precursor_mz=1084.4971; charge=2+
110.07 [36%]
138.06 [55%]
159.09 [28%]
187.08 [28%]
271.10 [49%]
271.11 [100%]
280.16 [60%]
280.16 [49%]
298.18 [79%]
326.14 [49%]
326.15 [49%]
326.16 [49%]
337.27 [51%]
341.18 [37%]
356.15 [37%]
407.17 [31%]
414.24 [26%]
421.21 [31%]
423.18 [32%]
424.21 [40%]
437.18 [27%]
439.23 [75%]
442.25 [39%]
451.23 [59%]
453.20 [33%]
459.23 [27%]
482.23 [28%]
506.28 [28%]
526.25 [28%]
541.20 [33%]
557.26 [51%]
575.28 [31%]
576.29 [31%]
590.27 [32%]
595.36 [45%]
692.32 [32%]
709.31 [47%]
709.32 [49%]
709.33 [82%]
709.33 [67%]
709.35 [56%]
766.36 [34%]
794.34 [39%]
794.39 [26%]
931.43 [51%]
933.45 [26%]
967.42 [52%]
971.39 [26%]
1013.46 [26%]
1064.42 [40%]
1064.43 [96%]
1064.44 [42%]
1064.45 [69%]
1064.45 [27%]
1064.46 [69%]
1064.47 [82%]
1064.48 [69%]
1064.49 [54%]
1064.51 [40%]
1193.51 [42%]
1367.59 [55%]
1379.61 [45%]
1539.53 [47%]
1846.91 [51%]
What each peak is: 271.11 = y2+, 709.33 = y6+, 967.42 = y8+, 1064.46 = y9+, 1193.51 = y10+, 1379.61 = y11+, 341.18 = b4+, 424.21 = b5-H2O+, 159.09 = imm W
Possible sequences:
  GSPVTLSFWEPEEPNNIHD (90%)
Mass error: -2.8 ppm
Explained intensity: 17%
From protein: C-type lectin domain family 17, member A (CLEC17A, Q6ZS10)
Position in protein: 329-347
Organism: Homo sapiens
Precursor neutral mass: 2166.980 Da
Residues the ladder does not order: G1-V4, T5-F8, P14-I17, H18-D19

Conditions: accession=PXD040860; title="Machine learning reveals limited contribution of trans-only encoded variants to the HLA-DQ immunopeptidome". The sample material stems from Homo sapiens. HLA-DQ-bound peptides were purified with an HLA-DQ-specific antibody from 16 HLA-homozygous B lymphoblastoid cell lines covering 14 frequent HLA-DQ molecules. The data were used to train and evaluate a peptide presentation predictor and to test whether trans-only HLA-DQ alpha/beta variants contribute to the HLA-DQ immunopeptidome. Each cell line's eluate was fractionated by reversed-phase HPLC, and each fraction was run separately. Measurement was carried out with no protease digestion. Instrument for these spectra: TripleTOF 5600.